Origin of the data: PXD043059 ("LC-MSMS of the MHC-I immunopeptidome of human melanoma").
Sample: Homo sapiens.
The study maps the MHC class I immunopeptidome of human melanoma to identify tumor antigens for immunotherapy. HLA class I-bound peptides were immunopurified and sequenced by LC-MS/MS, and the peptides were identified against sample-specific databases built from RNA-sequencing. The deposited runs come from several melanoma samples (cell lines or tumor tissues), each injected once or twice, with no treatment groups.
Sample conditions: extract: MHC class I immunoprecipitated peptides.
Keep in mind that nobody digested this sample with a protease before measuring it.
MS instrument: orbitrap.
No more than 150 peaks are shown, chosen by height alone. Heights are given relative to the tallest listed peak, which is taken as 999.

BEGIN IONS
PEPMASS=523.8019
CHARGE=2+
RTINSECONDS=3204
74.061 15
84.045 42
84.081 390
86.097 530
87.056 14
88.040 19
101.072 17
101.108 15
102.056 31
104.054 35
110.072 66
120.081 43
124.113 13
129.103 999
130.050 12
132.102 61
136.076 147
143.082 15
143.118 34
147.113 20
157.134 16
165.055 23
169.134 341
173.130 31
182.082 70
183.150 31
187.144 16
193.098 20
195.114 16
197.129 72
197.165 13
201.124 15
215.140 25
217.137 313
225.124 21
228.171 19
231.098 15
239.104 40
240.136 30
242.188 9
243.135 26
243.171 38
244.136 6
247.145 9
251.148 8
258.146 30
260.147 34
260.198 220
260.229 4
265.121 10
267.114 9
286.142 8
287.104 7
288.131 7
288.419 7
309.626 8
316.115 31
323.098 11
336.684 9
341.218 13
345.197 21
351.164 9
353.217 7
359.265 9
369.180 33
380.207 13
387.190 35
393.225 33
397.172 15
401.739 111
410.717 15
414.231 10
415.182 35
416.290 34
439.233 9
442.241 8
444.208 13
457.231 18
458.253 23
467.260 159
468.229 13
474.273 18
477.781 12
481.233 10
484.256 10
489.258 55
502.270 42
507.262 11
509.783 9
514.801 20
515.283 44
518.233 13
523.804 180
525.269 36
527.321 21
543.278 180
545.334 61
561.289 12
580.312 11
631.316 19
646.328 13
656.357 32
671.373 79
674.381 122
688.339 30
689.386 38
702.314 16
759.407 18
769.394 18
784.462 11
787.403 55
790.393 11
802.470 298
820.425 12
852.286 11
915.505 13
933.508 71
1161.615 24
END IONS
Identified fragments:
m/z 132.102: y1 +L
m/z 260.198: y2 +K
m/z 359.265: y3 +V
m/z 416.290: y4 +G
m/z 545.334: y5 +E
m/z 674.381: y6 +E
m/z 802.470: y7 +K
m/z 401.739: y7^2
m/z 933.508: y8 +M
m/z 467.260: y8^2
m/z 502.270: b4
m/z 631.316: b5 +E
m/z 688.339: b6 +G
m/z 787.403: b7 +V
m/z 915.505: b8 +K
m/z 458.253: b8^2
m/z 242.188: y2-H2O
m/z 243.171: y2-NH3
m/z 527.321: y5-H2O
m/z 656.357: y6-H2O
m/z 784.462: y7-H2O
m/z 393.225: y7-NH3^2
m/z 484.256: b4-H2O
m/z 769.394: b7-H2O
m/z 217.137: a2
m/z 759.407: a7
m/z 514.801: p-H2O^2
m/z 515.283: p-NH3^2
m/z 523.804: p^2
m/z 228.171: internal VK
m/z 240.136: internal KE-H2O
m/z 258.146: internal KE
m/z 286.142: internal EGV
m/z 316.115: internal EEG
m/z 369.180: internal KEE-H2O
m/z 387.190: internal KEE
m/z 415.182: internal EEGV
m/z 444.208: internal KEEG
m/z 518.233: internal MKEE
m/z 84.045: imm(E-H2O)
m/z 84.081: imm(K-NH3)
m/z 86.097: imm(L/I)
m/z 101.108: imm(K)
m/z 102.056: imm(E)
m/z 104.054: imm(M)
Sequence: LMKEEGVKL 99%
Formula: C46H83N11O14S | Error: +4.8 ppm | Observed mass: 1045.589 Da | Order not shown by the fragments: none